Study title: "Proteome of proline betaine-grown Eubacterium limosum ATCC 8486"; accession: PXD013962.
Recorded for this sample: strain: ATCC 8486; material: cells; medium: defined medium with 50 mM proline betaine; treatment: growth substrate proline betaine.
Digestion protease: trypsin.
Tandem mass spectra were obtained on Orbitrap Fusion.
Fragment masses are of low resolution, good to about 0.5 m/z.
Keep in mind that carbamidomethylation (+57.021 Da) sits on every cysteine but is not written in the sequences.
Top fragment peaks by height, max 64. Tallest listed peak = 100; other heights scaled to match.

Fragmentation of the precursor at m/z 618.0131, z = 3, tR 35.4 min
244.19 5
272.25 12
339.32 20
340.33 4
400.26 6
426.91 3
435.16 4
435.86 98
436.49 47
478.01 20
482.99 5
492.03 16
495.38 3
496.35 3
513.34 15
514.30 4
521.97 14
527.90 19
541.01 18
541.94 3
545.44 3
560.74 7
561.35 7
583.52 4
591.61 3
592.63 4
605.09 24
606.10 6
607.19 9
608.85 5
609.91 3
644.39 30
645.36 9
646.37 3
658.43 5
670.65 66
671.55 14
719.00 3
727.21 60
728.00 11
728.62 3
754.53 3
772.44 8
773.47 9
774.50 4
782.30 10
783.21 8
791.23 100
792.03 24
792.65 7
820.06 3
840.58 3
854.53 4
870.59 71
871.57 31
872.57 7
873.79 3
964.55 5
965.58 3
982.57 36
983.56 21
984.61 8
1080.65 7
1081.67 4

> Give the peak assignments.
545.44 [y5], 658.43 [y6], 773.47 [y7], 870.59 [y8], 435.86 [y8^2+], 1080.65 [y10], 541.01 [y10^2+], 605.09 [y11^2+], 670.65 [y12^2+], 727.21 [y13^2+], 791.23 [y14^2+], 527.90 [y14^3+], 840.58 [y15^2+], 272.25 [b3], 400.26 [b4], 513.34 [b5], 644.39 [b6], 772.44 [b7], 982.57 [b9], 492.03 [b9^2+], 495.38 [b5-18], 496.35 [b5-17], 754.53 [b7-18], 964.55 [b9-18], 244.19 [a3], 514.30 [b5 iso1], 645.36 [b6 iso1], 774.50 [y7 iso1], 871.57 [y8 iso1], 1081.67 [y10 iso1]

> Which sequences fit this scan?
DGVQLMKPIPDLDGLLK
Conf.: near certain, 99%

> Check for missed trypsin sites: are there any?
Zero.